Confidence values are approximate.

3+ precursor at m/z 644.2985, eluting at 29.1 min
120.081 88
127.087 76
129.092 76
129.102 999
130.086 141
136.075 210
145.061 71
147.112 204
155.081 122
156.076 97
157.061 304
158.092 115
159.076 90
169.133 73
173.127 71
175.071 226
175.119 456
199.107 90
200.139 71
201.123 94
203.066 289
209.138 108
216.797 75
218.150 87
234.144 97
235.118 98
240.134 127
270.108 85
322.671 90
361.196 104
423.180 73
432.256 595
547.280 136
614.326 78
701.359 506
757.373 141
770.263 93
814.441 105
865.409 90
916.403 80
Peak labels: 127.087 -> internal-GP-28 | 145.061 -> internal-SG | 155.081 -> internal-GP | 158.092 -> y1-17 | 173.127 -> internal-SI-28 | 175.071 -> a2 | 175.119 -> y1 | 201.123 -> internal-SI | 203.066 -> b2 | 270.108 -> internal-GPD | 322.671 -> y6^2 | 432.256 -> y4 | 547.280 -> y5 | 614.326 -> y11^2 | 701.359 -> y7 | 757.373 -> y14^2 | 814.441 -> y8
Shortlist:
1. SDSGANGDRQEIGPDGSIR, very high
Modified residues: none
Formula: C75H123N27O33
Calculated monoisotopic mass: 1929.8777 Da
Explained intensity: 48%
Cleavages seen: 9 of 18
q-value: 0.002

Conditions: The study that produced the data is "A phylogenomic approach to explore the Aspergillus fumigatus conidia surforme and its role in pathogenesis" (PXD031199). The sample: material: conidial surface peptides (trypsin shaving); medium: potato dextrose agar. Digestion was done with trypsin. Instrument: Q Exactive HF.